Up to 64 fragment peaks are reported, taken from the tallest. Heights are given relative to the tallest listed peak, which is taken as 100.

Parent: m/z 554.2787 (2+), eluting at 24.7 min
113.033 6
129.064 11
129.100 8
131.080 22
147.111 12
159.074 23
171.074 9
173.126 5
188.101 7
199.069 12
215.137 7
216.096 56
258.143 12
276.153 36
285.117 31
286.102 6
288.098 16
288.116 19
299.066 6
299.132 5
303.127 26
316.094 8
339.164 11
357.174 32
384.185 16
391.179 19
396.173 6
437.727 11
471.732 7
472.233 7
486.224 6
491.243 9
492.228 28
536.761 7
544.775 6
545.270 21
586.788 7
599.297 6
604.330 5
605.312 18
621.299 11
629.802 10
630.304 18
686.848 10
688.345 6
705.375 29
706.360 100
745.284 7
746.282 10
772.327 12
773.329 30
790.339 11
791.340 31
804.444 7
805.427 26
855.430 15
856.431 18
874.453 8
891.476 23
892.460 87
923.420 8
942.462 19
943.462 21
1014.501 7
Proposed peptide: TNSVTITN[Deamidated]EK
Chance of being right: 0.99
Lower-ranked matches: none in contention
Modified residues: deamidation on N8 | Precursor mass error: -2.4 ppm | Share of listed intensity explained: 52% | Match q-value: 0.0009
Peak labels:
y1-18	129.100
y1	147.111
a2	188.101
b2-17	199.069
internal-TI	215.137
b2	216.096
y2-18	258.143
y2	276.153
b3-18	285.117
b3-17	286.102
b3	303.127
b4-18	384.185
y3	391.179
y8-18(2+)	437.727
b5-17	486.224
y4	492.228
precursor-18(2+)	545.270
b6-17	599.297
y5	605.312
y6-18	688.345
y6	706.360
y7	805.427
y8-18	874.453
y8	892.460

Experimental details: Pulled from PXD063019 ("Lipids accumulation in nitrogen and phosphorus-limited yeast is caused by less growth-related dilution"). Species listed for the study: Yarrowia lipolytica and Rhodotorula toruloides. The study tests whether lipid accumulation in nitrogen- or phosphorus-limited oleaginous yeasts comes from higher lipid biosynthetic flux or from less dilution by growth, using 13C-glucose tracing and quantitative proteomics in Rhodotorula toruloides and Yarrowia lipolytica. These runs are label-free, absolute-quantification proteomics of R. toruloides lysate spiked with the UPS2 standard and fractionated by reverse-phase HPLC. Recorded for this sample: strain: IFO0880; material: cells; method: label-free data-dependent acquisition, Orbitrap Fusion Lumos. The protease here was trypsin. How were the ions fragmented? By HCD.